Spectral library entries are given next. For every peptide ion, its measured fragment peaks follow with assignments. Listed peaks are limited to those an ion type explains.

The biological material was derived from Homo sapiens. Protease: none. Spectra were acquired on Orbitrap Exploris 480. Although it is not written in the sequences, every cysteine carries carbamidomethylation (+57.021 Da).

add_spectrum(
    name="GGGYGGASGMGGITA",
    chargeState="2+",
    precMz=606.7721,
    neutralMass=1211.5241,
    peak_list=[
    (104.053, 28, "imm M"),
    (136.076, 268, "imm Y"),
    (172.072, 34, "b3"),
    (173.093, 148, "y2-H2O"),
    (191.103, 999, "y2"),
    (215.140, 69, "IT internal"),
    (307.141, 166, "a4"),
    (329.185, 63, "GGIT internal"),
    (335.136, 46, "b4"),
    (364.162, 69, "a5"),
    (392.159, 30, "b5"),
    (492.224, 47, "a7"),
    (502.206, 104, "b7-H2O"),
    (520.214, 36, "b7"),
    (589.232, 62, "b8-H2O"),
    (675.317, 52, "y8-H2O"),
    (693.325, 27, "y8"),
    (777.297, 57, "b10-H2O"),
    (795.307, 42, "b10"),
    (834.322, 28, "b11-H2O"),
    (860.394, 49, "y11-H2O"),
    (891.345, 187, "b12-H2O"),
    (909.356, 247, "b12"),
    (994.446, 79, "a13"),
    (1004.431, 209, "b13-H2O"),
    (1022.439, 216, "b13")
]
)
Posterior probability: 99%

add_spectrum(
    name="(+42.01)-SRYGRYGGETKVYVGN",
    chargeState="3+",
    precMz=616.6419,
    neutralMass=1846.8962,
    peak_list=[
    (102.055, 166, "a1"),
    (130.050, 219, "b1"),
    (133.061, 473, "y1"),
    (136.076, 608, "imm Y"),
    (173.057, 274, "y2-NH3"),
    (190.083, 352, "y2"),
    (235.145, 410, "VY-CO internal"),
    (263.140, 227, "VY internal"),
    (289.153, 161, "y3"),
    (534.746, 103, "b9²⁺"),
    (585.278, 139, "b10²⁺"),
    (610.636, 190, "parent-H2O³⁺"),
    (610.967, 999, "parent-NH3³⁺"),
    (649.321, 673, "b11²⁺"),
    (689.849, 221, "b12-H2O²⁺"),
    (698.855, 948, "b12²⁺"),
    (780.387, 907, "b13²⁺"),
    (829.924, 356, "b14²⁺"),
    (858.434, 222, "b15²⁺")
]
)
Posterior probability: 99%

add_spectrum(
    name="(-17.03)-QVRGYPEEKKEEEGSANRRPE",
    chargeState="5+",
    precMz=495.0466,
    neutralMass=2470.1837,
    peak_list=[
    (102.055, 87, "imm E"),
    (136.076, 536, "imm Y"),
    (227.103, 58, "y2-H2O"),
    (367.211, 58, "b3"),
    (424.230, 495, "b4"),
    (443.729, 262, "y8²⁺"),
    (491.446, 262, "parent-H2O⁵⁺"),
    (491.642, 262, "parent-NH3⁵⁺"),
    (491.847, 224, "parent-NH3⁵⁺ M+1"),
    (492.045, 103, "parent-NH3⁵⁺ M+2"),
    (492.242, 151, "parent-NH3⁵⁺ M+3"),
    (508.250, 166, "y9²⁺"),
    (510.595, 106, "y13³⁺"),
    (510.928, 164, "y13³⁺ M+1"),
    (553.609, 247, "y14³⁺"),
    (553.941, 278, "y14³⁺ M+1"),
    (559.301, 219, "a5"),
    (572.771, 127, "y10²⁺"),
    (587.294, 999, "b5"),
    (596.622, 337, "y15³⁺"),
    (628.973, 842, "y16³⁺"),
    (637.296, 159, "y11²⁺"),
    (701.340, 164, "y12²⁺"),
    (829.914, 50, "y14²⁺"),
    (830.413, 62, "y14²⁺ M+1")
]
)
Posterior probability: 99%

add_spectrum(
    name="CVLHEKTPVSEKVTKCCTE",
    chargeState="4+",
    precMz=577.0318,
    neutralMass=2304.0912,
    peak_list=[
    (102.055, 215, "imm E"),
    (110.071, 165, "imm H"),
    (130.050, 139, "y1-H2O"),
    (133.043, 270, "a1"),
    (148.061, 295, "y1"),
    (232.112, 833, "a2"),
    (249.109, 151, "y2"),
    (251.151, 121, "LH internal"),
    (260.107, 294, "b2"),
    (384.198, 142, "b6²⁺"),
    (425.715, 145, "b7-H2O²⁺"),
    (426.210, 120, "b7-NH3²⁺"),
    (434.723, 415, "b7²⁺"),
    (479.897, 613, "y12³⁺"),
    (510.253, 128, "b4"),
    (572.530, 460, "parent-H2O⁴⁺"),
    (572.778, 743, "parent-NH3⁴⁺"),
    (573.028, 503, "parent-NH3⁴⁺ M+1"),
    (621.279, 251, "y10²⁺"),
    (639.288, 152, "b5"),
    (644.976, 219, "y16³⁺"),
    (670.813, 153, "y11²⁺"),
    (682.675, 515, "y17³⁺"),
    (704.867, 155, "b12²⁺"),
    (715.698, 103, "y18³⁺"),
    (719.341, 999, "y12²⁺"),
    (720.014, 103, "b18³⁺"),
    (767.389, 286, "b6"),
    (769.865, 192, "y13²⁺"),
    (798.313, 397, "y6"),
    (897.382, 210, "y7")
]
)
Posterior probability: 99%

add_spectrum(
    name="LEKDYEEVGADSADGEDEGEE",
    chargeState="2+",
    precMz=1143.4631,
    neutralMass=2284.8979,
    peak_list=[
    (148.061, 180, "y1"),
    (187.072, 155, "AD internal"),
    (245.078, 97, "ED internal"),
    (259.093, 165, "y2-H2O"),
    (302.099, 114, "DGE internal"),
    (316.114, 105, "y3-H2O"),
    (334.125, 134, "y3"),
    (431.143, 139, "GEDE internal"),
    (463.169, 121, "y4"),
    (486.256, 121, "b4"),
    (560.183, 81, "y5-H2O"),
    (578.198, 153, "y5"),
    (649.322, 172, "b5"),
    (764.271, 116, "y7"),
    (778.363, 339, "b6"),
    (879.279, 235, "y8"),
    (907.407, 387, "b7"),
    (950.323, 159, "y9"),
    (976.904, 104, "b18²⁺"),
    (978.481, 79, "a8"),
    (988.472, 138, "b8-H2O"),
    (1006.476, 999, "b8"),
    (1037.355, 156, "y10"),
    (1060.928, 82, "b20-H2O²⁺"),
    (1063.508, 173, "b9"),
    (1069.931, 145, "b20²⁺"),
    (1134.951, 213, "parent-NH3²⁺"),
    (1152.381, 176, "y11"),
    (1249.570, 292, "b11"),
    (1262.442, 105, "y13-H2O"),
    (1280.443, 579, "y13"),
    (1336.601, 125, "b12"),
    (1379.512, 202, "y14"),
    (1407.627, 175, "b13"),
    (1522.667, 174, "b14"),
    (1708.730, 108, "b16"),
    (1823.743, 84, "b17")
]
)
Posterior probability: 99%